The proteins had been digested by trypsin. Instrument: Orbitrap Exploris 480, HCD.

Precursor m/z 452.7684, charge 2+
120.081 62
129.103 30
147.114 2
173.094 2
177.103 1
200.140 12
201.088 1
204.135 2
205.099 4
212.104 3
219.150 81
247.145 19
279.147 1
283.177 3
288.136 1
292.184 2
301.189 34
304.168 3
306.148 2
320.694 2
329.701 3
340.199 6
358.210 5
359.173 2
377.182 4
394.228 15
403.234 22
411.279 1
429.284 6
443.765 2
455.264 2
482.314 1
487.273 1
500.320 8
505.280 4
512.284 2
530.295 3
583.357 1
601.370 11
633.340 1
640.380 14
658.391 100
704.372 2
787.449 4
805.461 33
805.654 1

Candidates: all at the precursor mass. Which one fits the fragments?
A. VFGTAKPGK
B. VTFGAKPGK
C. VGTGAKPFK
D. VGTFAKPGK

A. Matches (b and y ions) = 12 for A, 7 for B, 3 for C and 7 for D.

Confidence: confident, 99%
Interpreted peaks:
y7: 658.391
a2: 219.150
imm. F: 120.081
y3: 301.189
y8: 805.461
y1-H2O: 129.103
y8++: 403.234
b2: 247.145
y8-H2O++: 394.228
y7-H2O: 640.380
AK internal: 200.140
y6: 601.370
y5: 500.320
y4: 429.284
GTAK internal: 358.210
y8-H2O: 787.449
FGTA internal: 377.182
FG internal: 205.099
y7++: 329.701
y3-H2O: 283.177
b3: 304.168
y2: 204.135
y7-H2O++: 320.694
y1: 147.114
FGT internal: 306.148
y6-H2O++: 292.184
TA internal: 173.094
precursor-H2O++: 443.765
FG-CO internal: 177.103
y6-H2O: 583.357
FGT-H2O internal: 288.136